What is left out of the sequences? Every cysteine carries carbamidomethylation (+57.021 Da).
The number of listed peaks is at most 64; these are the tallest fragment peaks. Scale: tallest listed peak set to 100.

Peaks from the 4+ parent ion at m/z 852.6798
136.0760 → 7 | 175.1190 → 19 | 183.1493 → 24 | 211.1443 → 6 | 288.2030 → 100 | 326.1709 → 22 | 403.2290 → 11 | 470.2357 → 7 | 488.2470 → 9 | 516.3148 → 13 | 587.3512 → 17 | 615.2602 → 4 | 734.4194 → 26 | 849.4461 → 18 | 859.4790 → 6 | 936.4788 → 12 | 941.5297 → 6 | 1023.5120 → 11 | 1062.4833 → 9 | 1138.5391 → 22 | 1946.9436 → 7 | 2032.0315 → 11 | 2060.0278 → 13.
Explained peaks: 175.1190 is y1 +R, 288.2030 is y2 +I, 403.2290 is y3 +D, 516.3148 is y4 +L, 587.3512 is y5 +A, 734.4194 is y6 +F, 849.4461 is y7 +D, 936.4788 is y8 +S, 1023.5120 is y9 +S, 1138.5391 is y10 +D, 488.2470 is b4, 1062.4833 is b9, 1946.9436 is b17, 2060.0278 is b18 +I, 470.2357 is b4-H2O, 2032.0315 is a18, 183.1493 is int IP-CO, 211.1443 is int IP, 326.1709 is int PID, 615.2602 is int PIDSSD
Shortlist:
1. ETTRPFSNECLGTTRPVIPIDSSDFALDIR	high
PTMs: only the fixed ones
Molecular formula: C147H235N41O50S
Theoretical neutral mass: 3406.6827 Da
Explained intensity: 95%
Cleavages seen: 14 of 29
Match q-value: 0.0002
Observed mass: 3406.690 Da

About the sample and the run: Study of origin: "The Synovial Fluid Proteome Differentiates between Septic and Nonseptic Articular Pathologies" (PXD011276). Biological source: Equus caballus. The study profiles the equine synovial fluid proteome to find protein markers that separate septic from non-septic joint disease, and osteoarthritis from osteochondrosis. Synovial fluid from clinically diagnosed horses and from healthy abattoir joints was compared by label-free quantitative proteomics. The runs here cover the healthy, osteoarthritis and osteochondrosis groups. Experimental condition: material: synovial fluid; health: osteochondrosis; extract: ProteoMiner low-abundance protein enrichment, on-bead tryptic digest. Peptides were generated by digestion with trypsin. Acquisition was done on Q Exactive.